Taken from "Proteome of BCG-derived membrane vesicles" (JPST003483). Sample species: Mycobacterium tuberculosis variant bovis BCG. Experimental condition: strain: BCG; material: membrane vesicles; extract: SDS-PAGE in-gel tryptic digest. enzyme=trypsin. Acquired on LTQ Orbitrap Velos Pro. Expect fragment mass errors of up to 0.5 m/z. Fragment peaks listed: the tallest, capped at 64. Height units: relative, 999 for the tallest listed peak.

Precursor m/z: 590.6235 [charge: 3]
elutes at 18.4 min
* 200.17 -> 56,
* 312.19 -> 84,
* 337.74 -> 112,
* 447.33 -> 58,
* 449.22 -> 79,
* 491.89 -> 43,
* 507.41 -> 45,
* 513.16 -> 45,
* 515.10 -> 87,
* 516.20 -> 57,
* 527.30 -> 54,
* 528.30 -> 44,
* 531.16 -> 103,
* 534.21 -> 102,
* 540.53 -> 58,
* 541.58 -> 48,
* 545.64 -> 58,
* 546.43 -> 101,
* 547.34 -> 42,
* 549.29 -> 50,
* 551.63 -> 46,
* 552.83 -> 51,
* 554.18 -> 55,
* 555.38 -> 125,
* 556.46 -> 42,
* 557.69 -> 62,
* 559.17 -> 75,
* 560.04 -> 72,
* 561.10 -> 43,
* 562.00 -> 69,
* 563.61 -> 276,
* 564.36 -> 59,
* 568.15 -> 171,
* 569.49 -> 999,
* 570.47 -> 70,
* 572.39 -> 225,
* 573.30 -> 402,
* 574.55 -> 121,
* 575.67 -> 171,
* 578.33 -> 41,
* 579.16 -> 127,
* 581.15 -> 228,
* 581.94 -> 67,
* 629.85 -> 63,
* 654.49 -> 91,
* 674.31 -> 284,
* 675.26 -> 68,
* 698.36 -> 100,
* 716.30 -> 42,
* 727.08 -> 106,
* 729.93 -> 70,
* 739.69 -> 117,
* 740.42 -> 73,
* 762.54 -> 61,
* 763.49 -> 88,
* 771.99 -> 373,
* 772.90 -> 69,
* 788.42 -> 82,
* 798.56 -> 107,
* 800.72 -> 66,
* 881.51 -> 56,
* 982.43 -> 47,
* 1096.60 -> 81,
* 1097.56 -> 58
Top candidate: (+57.02)-GIM(+15.99)HNLTAANPQHHR
Confidence: 0.55
Other candidates: GIM(+15.99)H(+57.02)NLTAANPQHHR (confidence 0.10)
The peaks do not settle the modification site.
Neutral mass: 1768.849 Da
Explained peaks (best match): 312.19 = y2, 449.22 = y3, 674.31 = y5, 337.74 = y5++, 788.42 = y6, 573.30 = y10++, 629.85 = y11++, 698.36 = y12++, 771.99 = y13++, 515.10 = y13+++, 982.43 = b9, 491.89 = b9++, 1096.60 = b10, 729.93 = b13++, 798.56 = b14++, 200.17 = a2, 675.26 = y5 M+1, 1097.56 = b10 M+1